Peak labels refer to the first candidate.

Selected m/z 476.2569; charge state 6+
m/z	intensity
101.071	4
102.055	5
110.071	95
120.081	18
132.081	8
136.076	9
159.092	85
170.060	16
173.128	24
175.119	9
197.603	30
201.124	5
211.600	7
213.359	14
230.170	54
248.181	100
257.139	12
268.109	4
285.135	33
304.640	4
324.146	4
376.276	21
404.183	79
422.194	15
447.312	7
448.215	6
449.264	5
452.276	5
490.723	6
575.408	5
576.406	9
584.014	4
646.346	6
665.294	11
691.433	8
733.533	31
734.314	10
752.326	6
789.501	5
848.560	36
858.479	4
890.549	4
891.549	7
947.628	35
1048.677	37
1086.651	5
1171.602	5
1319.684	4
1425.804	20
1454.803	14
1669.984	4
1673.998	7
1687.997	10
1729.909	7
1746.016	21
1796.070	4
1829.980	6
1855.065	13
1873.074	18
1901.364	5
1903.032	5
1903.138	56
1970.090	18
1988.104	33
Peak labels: 376.276 y_1, 733.533 y_2, 848.560 y_3, 947.628 y_4, 1048.677 y_5, 101.071 immonium Q, 102.055 immonium E, 110.071 immonium H, 120.081 immonium F, 159.092 immonium W, 230.170 tag ion
Match: (tmt)-HFHWGSLDGQGSEHTVDK(tmt)K(tmt) [0.80]

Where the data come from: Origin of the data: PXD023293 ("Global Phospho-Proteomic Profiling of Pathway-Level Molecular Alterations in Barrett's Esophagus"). Sample origin: Homo sapiens. Sample details: material: esophageal biopsy; multiplexed: Barrett's esophagus, paired adjacent normal and non-Barrett's control biopsies. The proteins had been digested by trypsin. Instrument for these spectra: Q Exactive HF-X. Note that fragments of known charge are reported as if singly charged.